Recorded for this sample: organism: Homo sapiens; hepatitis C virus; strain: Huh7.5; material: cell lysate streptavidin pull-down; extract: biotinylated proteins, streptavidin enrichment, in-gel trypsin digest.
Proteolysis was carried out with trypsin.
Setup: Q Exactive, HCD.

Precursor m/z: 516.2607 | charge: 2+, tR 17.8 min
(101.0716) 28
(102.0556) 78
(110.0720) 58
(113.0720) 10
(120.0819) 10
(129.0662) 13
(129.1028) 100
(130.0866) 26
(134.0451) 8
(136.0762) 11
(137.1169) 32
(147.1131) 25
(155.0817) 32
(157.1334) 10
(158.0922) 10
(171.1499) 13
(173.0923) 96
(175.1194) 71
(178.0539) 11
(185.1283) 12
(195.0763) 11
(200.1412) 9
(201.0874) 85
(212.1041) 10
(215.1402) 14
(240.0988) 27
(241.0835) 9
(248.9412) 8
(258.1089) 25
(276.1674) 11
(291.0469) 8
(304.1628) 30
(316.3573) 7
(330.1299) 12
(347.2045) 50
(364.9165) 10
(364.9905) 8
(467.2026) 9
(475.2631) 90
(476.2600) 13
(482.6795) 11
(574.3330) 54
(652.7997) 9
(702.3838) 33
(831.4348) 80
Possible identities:
- AEEQVQATR (prob. 0.99)
Elemental formula: C41H70N14O17; Monoisotopic mass: 1030.5043 Da; Error: +2.4 ppm; Neutral mass: 1030.507 Da
What each peak is: Q immonium (101.0716), E immonium (102.0556), y1-NH3 (158.0922), a2 (173.0923), y1 (175.1194), b2 (201.0874), internal EQ-H2O (240.0988), internal EQ (258.1089), y2 (276.1674), b3 (330.1299), y3 (347.2045), y4 (475.2631), y5 (574.3330), y6 (702.3838), y7 (831.4348)